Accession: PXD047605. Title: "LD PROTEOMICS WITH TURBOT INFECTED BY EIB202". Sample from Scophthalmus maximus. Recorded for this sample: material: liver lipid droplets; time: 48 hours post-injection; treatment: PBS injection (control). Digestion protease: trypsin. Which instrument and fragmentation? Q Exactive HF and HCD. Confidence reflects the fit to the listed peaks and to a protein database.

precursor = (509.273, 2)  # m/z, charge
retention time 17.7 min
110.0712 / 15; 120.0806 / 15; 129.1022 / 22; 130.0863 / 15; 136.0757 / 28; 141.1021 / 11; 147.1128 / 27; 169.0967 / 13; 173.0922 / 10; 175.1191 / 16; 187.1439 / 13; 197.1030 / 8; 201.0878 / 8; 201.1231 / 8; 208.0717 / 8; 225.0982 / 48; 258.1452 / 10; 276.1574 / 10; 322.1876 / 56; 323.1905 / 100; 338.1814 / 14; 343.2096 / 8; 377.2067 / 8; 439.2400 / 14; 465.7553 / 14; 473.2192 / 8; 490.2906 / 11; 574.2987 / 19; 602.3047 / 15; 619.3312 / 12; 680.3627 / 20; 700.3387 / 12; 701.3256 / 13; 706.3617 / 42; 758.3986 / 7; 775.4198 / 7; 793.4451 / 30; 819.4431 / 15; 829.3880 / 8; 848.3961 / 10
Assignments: 147.1128 [y1], 276.1574 [y2], 680.3627 [y6], 793.4451 [y7], 465.7553 [y8 2+], 225.0982 [b2], 338.1814 [b3], 129.1022 [y1-H2O], 130.0863 [y1-NH3], 258.1452 [y2-H2O], 197.1030 [a2], 110.0712 [imm. H], 120.0806 [imm. F]
Peptide call: SHLGSFLEK
Reliability: 0.99
PTMs: none
Chemical formula: C46H72N12O14
Monoisotopic mass: 1016.5291 Da
Intensity explained: 34%
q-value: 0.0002
Precursor neutral mass: 1016.531 Da
Order taken from the database: G4-L7
Probably mixed in: RPANYPESYFQR, 3+, precursor 509.92. Ions: 175.1191 [y1], 439.2400 [b4], 602.3047 [b5], 700.3387 [y5], 829.3880 [y6]